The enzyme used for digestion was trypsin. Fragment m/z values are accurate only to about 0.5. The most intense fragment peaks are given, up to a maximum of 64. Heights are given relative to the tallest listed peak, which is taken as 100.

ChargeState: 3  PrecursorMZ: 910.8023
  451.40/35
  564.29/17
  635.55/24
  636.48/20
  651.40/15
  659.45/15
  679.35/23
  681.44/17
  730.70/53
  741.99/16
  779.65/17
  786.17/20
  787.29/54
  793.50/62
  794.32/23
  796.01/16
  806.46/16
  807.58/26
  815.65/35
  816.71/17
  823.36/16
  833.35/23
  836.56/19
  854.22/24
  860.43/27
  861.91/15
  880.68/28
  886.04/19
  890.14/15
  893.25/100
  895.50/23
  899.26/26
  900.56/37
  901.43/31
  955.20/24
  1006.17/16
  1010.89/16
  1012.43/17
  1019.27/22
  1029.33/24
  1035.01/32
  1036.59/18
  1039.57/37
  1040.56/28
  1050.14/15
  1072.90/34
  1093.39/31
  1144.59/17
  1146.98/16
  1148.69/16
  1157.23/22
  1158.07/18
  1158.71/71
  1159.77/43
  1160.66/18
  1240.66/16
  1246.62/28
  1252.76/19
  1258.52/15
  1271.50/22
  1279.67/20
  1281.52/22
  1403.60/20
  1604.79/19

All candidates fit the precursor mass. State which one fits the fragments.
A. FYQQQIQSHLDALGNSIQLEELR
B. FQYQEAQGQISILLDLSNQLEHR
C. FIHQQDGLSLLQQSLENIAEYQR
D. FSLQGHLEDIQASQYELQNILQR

Candidate A: FYQQQIQSHLDALGNSIQLEELR.

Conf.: 0.99
Peak assignments: 659.45 [y5]; 900.56 [y7]; 1158.71 [y10]; 786.17 [y14^2]; 1146.98 [y20^2]; 861.91 [y22^3]; 730.70 [b12^2]; 815.65 [b14^2]; 1036.59 [b18^2]; 1093.39 [b19^2]; 806.46 [b14-18^2]; 1148.69 [b20-18^2]; 787.29 [y6 or b13^2]; 1159.77 [y10 isotope]